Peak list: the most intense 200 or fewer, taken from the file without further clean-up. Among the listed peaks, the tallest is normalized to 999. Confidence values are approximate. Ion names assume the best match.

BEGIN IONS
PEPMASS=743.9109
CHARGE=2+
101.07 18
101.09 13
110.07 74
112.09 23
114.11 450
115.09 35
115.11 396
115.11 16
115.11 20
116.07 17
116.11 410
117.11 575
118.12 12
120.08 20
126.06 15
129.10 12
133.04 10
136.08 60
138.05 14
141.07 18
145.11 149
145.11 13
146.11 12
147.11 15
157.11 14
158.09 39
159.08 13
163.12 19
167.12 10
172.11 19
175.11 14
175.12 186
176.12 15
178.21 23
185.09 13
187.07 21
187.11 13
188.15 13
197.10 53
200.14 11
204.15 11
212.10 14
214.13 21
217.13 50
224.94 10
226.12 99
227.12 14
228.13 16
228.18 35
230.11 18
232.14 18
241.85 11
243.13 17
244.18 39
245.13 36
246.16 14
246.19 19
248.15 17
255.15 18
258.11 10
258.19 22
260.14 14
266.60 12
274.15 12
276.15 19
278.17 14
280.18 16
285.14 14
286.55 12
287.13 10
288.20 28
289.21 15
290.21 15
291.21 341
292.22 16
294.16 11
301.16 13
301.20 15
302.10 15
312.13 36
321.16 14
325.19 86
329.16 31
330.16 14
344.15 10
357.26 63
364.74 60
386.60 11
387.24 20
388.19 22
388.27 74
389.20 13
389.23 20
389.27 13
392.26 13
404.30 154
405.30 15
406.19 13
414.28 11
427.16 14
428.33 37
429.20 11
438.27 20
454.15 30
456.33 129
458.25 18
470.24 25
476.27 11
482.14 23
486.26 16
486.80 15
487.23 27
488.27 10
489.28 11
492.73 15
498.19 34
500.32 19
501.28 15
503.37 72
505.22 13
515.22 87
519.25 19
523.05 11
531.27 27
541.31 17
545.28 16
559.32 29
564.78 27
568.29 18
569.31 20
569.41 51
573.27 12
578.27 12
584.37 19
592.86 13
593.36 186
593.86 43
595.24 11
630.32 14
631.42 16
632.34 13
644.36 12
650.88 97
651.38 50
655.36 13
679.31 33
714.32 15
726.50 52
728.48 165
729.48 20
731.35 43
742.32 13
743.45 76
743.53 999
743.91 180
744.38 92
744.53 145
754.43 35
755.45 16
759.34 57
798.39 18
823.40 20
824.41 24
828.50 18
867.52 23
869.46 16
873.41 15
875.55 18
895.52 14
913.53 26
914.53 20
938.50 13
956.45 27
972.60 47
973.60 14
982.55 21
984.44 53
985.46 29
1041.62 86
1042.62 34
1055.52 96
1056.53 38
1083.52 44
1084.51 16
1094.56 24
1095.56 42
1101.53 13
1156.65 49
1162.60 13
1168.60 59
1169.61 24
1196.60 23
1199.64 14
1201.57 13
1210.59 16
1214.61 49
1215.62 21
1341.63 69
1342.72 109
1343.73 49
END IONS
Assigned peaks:
* 291.21 = y1
* 404.30 = y2
* 503.37 = y3
* 631.42 = y4
* 728.48 = y5
* 875.55 = y6
* 438.27 = y6 2+
* 972.60 = y7
* 486.80 = y7 2+
* 593.36 = y9 2+
* 650.88 = y10 2+
* 187.07 = b2
* 302.10 = b3
* 515.22 = b5
* 759.34 = b7
* 984.44 = b9
* 492.73 = b9 2+
* 1083.52 = b10
* 1196.60 = b11
* 498.19 = b5-NH3
* 595.24 = b6-NH3
* 159.08 = a2
* 487.23 = a5
* 731.35 = a7
* 956.45 = a9
* 1055.52 = a10
* 1168.60 = a11
* 743.91 = precursor 2+
* 325.19 = int PQV
* 329.16 = int DGR
* 458.25 = int GRPF
* 470.24 = int PFPQ
* 569.31 = int PFPQV
* 101.07 = imm(Q)
* 112.09 = imm(R-NH3)
* 120.08 = imm(F)
* 145.11 = tag ion
* 114.11 = reporter
* 115.11 = reporter
* 115.11 = reporter
* 115.11 = reporter
* 116.11 = reporter
* 117.11 = reporter
* 118.12 = reporter iso1
* 146.11 = tag ion iso1
* 292.22 = y1 iso1
* 593.86 = y9 2+ iso1
* 651.38 = y10 2+ iso1
* 729.48 = y5 iso1
* 973.60 = y7 iso1
* 1056.53 = a10 iso1
* 1084.51 = b10 iso1
* 1169.61 = a11 iso1
Likeliest peptide: ADDGRPFPQVIK[iTRAQ4plex]
P(correct): 0.99
Other contenders: n/a
Modified residues: an iTRAQ 4-plex tag on K12; Chemical formula: C64[13C]3H107N18[15N]O19; Monoisotopic mass: 1485.8062 Da; Precursor error: +0.7 ppm; Intensity explained: 48%; Backbone bonds with an ion: 9 of 11; Order not shown by the fragments: A1-D2, G4-R5

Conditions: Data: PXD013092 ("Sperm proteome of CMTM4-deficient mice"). The sample was sourced from Mus musculus. Sample details: material: sperm; itraq mix: Cmtm4 knockout and wild type. enzyme=trypsin. MS used: Q Exactive.